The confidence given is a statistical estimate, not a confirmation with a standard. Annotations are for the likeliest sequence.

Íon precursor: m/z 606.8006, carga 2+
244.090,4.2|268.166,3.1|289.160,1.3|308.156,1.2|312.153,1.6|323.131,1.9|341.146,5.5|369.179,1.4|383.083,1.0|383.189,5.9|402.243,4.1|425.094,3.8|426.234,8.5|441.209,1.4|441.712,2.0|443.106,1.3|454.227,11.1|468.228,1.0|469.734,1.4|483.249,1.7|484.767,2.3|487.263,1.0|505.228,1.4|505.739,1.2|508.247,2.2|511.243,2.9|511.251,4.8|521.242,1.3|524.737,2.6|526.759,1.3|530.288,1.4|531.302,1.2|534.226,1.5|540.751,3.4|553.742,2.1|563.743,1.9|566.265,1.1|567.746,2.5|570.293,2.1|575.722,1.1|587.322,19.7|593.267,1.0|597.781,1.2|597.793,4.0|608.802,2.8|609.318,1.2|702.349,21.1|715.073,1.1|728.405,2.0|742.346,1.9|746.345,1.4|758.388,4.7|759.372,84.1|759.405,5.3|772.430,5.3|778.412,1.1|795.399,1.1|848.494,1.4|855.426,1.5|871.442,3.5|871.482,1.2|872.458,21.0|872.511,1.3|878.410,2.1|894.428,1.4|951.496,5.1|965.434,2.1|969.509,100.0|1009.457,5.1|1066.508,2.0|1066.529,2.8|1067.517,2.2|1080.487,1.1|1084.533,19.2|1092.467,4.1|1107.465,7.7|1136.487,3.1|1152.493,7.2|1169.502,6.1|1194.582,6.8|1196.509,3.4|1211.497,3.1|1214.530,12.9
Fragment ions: {"289.160": "y2 +NR", "402.243": "y3 +L", "587.322": "y5 +GQ", "702.349": "y6 +N(deam)", "759.372": "y7 +G", "872.458": "y8 +I", "969.509": "y9 +P", "1084.533": "y10 +D", "244.090": "b3 +GAD", "341.146": "b4 +P", "454.227": "b5 +I", "511.251": "b6 +G", "570.293": "y5-17", "742.346": "y7-17", "855.426": "y8-17", "1066.529": "y10-18", "1067.517": "y10-17", "323.131": "b4-18", "426.234": "a5", "597.793": "precursor-18^2+", "268.166": "internal PIG", "383.189": "internal DPIG"}
Assignment: GADPIGN(deam)GQLNR (confidence 0.99)
Calculated monoisotopic mass: 1211.5895 Da; Bonds covered: 8 of 11; Protein match: Conserved hypothetical cytosolic protein (CCNA_03401, A0A0H3CET9); Observed mass: 1211.587 Da; Residues the ladder does not order: G1-A2, G8-Q9, N11-R12

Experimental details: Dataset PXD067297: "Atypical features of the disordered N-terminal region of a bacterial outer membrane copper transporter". This one is from Caulobacter vibrioides NA1000. Sample conditions: strain: NA1000; medium: PYE. The digestion used trypsin. Mass spectrometer used: timsTOF Pro.